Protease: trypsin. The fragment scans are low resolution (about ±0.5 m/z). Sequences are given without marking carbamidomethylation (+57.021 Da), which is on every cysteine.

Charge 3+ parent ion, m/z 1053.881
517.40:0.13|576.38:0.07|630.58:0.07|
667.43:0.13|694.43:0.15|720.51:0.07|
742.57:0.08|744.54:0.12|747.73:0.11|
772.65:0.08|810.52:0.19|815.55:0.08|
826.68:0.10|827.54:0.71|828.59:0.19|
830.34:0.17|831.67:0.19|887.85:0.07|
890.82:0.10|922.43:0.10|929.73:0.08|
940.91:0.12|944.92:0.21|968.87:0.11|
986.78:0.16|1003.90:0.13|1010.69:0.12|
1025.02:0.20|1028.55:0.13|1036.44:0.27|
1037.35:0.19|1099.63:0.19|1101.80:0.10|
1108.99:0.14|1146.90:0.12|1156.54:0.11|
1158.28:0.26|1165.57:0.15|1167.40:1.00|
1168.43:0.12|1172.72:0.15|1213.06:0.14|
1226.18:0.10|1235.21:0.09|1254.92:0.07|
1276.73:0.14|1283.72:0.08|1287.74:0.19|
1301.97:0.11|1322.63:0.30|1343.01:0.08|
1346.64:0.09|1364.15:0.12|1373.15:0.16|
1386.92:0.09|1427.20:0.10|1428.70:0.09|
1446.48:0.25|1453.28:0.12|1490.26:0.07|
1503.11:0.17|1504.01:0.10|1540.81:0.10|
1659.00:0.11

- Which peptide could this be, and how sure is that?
  DK(+8.01)ANYQVPYTITVNGTSQNILSNLTFNK(+8.01) (secure, 99%)

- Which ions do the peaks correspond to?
  517.40 (y4), 630.58 (y5), 744.54 (y6), 810.52 (b7-NH3), 827.54 (b7), 828.59 (b7 isotope), 830.34 (y15^2+), 831.67 (y7), 887.85 (b16^2+), 1108.99 (b20^2+), 1165.57 (b21^2+), 1167.40 (y21^2+), 1283.72 (b11-H2O), 1301.97 (b11), 1322.63 (b24^2+), 1373.15 (b25^2+), 1386.92 (y12), 1659.00 (y15)

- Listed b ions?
  b7, b11, b16, b20, b21, b24 and b25.